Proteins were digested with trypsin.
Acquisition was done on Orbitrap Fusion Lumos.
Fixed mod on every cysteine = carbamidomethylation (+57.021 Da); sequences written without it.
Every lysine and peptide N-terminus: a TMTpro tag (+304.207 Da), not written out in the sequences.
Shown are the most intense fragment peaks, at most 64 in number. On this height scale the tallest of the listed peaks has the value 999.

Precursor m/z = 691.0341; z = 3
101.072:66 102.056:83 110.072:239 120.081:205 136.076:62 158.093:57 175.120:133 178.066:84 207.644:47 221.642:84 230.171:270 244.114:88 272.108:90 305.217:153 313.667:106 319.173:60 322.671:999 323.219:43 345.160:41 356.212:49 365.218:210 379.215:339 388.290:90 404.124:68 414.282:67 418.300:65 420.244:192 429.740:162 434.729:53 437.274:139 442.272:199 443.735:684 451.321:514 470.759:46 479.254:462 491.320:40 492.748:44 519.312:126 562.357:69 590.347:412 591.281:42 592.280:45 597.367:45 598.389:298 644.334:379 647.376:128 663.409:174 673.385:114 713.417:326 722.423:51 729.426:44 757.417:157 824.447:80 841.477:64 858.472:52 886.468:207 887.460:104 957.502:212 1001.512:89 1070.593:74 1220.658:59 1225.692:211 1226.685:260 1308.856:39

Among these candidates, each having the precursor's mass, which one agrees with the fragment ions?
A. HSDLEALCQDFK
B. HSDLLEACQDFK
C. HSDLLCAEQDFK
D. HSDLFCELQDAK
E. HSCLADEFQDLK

Choose A, HSDLEALCQDFK.

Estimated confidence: secure
Fragment assignments: imm. Q 101.072; imm. E 102.056; imm. H 110.072; imm. F 120.081; b1++ 221.642; whole tag 305.217; b3-H2O++ 313.667; b3++ 322.671; internal ALC 345.160; b4++ 379.215; internal CQD 404.124; a1+ 414.282; b5-H2O++ 434.729; b1+ 442.272; b5++ 443.735; y1+ 451.321; b6++ 479.254; y5-NH3++ 492.748; y2+ 598.389; b3+ 644.334; y3+ 713.417; a4+ 729.426; b4+ 757.417; y4-NH3+ 824.447; y4+ 841.477; a5+ 858.472; b5+ 886.468; b6+ 957.502; y5+ 1001.512; b7+ 1070.593